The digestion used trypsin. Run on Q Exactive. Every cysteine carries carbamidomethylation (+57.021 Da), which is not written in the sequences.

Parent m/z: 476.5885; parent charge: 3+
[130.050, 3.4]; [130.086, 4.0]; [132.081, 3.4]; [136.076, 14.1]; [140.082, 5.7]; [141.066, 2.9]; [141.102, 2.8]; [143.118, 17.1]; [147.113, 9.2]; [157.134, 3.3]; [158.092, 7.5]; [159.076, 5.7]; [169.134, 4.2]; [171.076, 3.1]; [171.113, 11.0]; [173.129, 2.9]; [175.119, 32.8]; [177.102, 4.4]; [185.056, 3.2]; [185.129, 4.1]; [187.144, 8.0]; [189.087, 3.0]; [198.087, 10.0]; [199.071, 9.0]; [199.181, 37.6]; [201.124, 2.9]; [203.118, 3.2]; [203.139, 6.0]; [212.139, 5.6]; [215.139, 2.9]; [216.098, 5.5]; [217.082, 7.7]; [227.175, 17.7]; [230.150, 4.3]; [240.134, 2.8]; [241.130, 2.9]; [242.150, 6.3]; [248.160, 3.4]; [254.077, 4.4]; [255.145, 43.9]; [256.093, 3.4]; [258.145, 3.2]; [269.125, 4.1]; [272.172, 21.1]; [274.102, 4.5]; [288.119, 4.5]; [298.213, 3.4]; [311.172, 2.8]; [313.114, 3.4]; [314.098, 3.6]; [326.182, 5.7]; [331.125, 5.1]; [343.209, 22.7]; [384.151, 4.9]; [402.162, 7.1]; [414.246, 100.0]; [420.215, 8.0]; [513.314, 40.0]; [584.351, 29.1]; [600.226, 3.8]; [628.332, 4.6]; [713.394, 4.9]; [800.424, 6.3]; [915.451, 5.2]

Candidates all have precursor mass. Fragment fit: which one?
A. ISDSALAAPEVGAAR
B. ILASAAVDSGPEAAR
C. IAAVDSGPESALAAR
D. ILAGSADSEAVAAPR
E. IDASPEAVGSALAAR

D fits best. b and y ion matches: 2 for A, 3 for B, 2 for C, 11 for D and 1 for E.

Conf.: high, 99%
Peak assignments:
- y1 +R, 175.119
- y2 +P, 272.172
- y3 +A, 343.209
- y4 +A, 414.246
- y5 +V, 513.314
- y6 +A, 584.351
- y7 +E, 713.394
- y8 +S, 800.424
- b2 +IL, 227.175
- b3 +A, 298.213
- b7, 628.332
- y1-NH3, 158.092
- y2-NH3, 255.145
- y3-NH3, 326.182
- a2, 199.181
- internal SA-H2O, 141.066
- internal AV-CO, 143.118
- internal LA-CO, 157.134
- internal SA, 159.076
- internal AV, 171.113
- internal LA, 185.129
- internal SE-CO, 189.087
- internal AGS-H2O, 198.087
- internal SE-H2O, 199.071
- internal AGS, 216.098
- internal SE, 217.082
- internal AAP, 240.134
- internal LAG, 242.150
- internal SAD-H2O, 256.093
- internal SAD, 274.102
- internal SEA, 288.119
- internal GSAD, 331.125